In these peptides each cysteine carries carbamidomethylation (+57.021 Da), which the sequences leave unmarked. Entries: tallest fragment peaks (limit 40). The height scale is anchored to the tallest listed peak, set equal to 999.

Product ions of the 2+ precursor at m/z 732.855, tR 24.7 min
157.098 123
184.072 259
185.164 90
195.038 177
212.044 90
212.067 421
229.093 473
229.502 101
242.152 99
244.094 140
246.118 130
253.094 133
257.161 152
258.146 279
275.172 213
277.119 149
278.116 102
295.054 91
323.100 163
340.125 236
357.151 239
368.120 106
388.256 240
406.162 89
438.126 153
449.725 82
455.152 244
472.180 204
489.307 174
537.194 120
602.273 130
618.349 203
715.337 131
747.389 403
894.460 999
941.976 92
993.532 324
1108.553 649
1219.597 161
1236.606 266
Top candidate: NNQDVFEETIQK
How sure: very high, 99%
Competing matches: n/a
Mods: none; Calculated monoisotopic mass: 1463.6892 Da; Intensity explained: 74%; Bond coverage: 9 of 11; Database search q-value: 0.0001; Order taken from the database: Q11-K12
Fragment ions:
157.098 123 ?
184.072 259 ?
185.164 90 ?
195.038 177 ?
212.044 90 ?
212.067 421 b2-NH3
229.093 473 b2
229.502 101 ?
242.152 99 IQ internal
244.094 140 QD internal
246.118 130 ?
253.094 133 ?
257.161 152 y2-H2O
258.146 279 y2-NH3
275.172 213 y2
277.119 149 FE internal
278.116 102 ?
295.054 91 ?
323.100 163 ?
340.125 236 b3-NH3
357.151 239 b3
368.120 106 ?
388.256 240 y3
406.162 89 FEE internal
438.126 153 ?
449.725 82 ?
455.152 244 b4-NH3
472.180 204 b4
489.307 174 y4
537.194 120 ?
602.273 130 ?
618.349 203 y5
715.337 131 ?
747.389 403 y6
894.460 999 y7
941.976 92 ?
993.532 324 y8
1108.553 649 y9
1219.597 161 y10-NH3
1236.606 266 y10

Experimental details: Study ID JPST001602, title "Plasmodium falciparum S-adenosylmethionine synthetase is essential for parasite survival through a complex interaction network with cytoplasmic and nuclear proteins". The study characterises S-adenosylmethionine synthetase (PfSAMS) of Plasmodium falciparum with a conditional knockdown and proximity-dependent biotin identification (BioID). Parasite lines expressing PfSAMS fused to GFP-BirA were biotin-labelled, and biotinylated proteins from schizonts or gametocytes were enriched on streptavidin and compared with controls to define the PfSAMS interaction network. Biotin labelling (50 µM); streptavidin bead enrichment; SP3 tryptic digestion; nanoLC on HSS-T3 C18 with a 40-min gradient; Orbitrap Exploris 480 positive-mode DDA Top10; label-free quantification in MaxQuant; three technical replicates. Sample details: organism: Plasmodium falciparum; strain: NF54; extract: streptavidin pull-down of biotinylated proteins; method: nanoLC-MS/MS Orbitrap Exploris 480 DDA positive mode. The proteins were cleaved with trypsin. Note that fragmentation was by HCD.